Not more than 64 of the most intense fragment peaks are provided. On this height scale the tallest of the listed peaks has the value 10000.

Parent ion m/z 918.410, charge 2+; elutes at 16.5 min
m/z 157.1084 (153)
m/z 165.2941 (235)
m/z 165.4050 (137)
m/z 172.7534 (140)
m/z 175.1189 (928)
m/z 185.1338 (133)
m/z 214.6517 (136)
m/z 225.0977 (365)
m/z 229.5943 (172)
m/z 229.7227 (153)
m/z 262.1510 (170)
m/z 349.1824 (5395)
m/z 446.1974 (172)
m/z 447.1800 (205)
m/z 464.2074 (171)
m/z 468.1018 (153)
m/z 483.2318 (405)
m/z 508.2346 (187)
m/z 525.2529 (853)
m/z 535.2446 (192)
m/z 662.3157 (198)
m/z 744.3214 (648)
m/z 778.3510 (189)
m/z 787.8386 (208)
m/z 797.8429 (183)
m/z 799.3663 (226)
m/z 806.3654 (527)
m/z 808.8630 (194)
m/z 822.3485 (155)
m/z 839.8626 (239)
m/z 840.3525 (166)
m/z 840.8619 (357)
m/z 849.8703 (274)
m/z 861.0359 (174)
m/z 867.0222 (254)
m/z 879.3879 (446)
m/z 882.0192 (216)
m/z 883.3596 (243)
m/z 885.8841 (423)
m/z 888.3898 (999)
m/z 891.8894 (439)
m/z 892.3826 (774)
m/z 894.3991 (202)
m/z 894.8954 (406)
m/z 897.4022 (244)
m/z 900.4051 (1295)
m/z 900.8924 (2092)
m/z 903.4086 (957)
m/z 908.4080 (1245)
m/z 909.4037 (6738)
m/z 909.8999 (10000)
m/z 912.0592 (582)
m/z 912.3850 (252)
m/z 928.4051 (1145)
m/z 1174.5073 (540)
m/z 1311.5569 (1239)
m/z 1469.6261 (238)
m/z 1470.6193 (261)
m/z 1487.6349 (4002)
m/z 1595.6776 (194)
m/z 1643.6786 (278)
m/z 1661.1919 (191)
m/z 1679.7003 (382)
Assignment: HSGSRHHEASSQADSSR [99%]
Modified residues: none; Cleavages seen: 11 of 16; Observed mass: 1834.805 Da
Peak labels: y1-H2O = 157.1084; y1 = 175.1189; b2 = 225.0977; y2 = 262.1510; y3 = 349.1824; y4-H2O = 446.1974; y4-NH3 = 447.1800; y4 = 464.2074; b5 = 525.2529; y5 = 535.2446; b6 = 662.3157; b14²⁺ = 744.3214; b15²⁺ = 787.8386; y15-NH3²⁺ = 797.8429; b7 = 799.3663; y15²⁺ = 806.3654; b16-H2O²⁺ = 822.3485; y16²⁺ = 849.8703; y9 = 908.4080; precursor-H2O²⁺ = 909.4037; precursor-NH3²⁺ = 909.8999; b8 = 928.4051; y11 = 1174.5073; y12 = 1311.5569; b14-H2O = 1469.6261; b14-NH3 = 1470.6193; b14 = 1487.6349; b16-H2O = 1643.6786

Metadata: The origin of the sample is Homo sapiens. Proteins were subjected to digestion with trypsin. Instrument: Q Exactive, HCD.